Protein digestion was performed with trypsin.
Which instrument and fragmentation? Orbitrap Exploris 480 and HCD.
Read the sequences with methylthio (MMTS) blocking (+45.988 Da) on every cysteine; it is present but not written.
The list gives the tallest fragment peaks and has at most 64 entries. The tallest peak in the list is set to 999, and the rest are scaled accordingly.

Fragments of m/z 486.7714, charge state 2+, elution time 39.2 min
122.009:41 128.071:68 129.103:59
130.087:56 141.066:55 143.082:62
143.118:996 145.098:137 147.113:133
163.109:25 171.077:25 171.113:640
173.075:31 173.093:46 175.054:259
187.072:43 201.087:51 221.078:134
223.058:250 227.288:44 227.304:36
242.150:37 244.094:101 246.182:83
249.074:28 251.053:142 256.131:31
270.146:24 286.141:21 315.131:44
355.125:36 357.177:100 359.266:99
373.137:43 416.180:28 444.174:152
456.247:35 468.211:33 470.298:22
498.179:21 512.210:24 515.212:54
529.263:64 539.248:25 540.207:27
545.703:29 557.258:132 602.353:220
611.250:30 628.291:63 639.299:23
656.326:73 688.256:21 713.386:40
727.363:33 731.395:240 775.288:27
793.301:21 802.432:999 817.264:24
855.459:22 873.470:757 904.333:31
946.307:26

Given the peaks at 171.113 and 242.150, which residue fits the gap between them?
The residue matching the gap of 71.037 is alanine (A), residue mass 71.037.

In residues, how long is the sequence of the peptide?
It contains 9 residues.

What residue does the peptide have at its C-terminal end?
Lysine (K).

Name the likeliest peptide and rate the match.
  VAAENELVK: firm, 99%

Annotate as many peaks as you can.
m/z 129.103: y1-18
m/z 130.087: y1-17
m/z 143.082: internal AA
m/z 143.118: a2
m/z 147.113: y1
m/z 171.113: b2
m/z 173.093: internal AE-28
m/z 201.087: internal AE
m/z 242.150: b3
m/z 244.094: internal EN
m/z 246.182: y2
m/z 315.131: internal AEN
m/z 355.125: internal ENE-18
m/z 357.177: internal NEL
m/z 359.266: y3
m/z 373.137: internal ENE
m/z 444.174: internal AENE
m/z 456.247: internal NELV
m/z 468.211: b5-17
m/z 470.298: y4-18
m/z 602.353: y5
m/z 713.386: y6-18
m/z 727.363: b7
m/z 731.395: y6
m/z 802.432: y7
m/z 855.459: y8-18
m/z 873.470: y8

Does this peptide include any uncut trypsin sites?
No.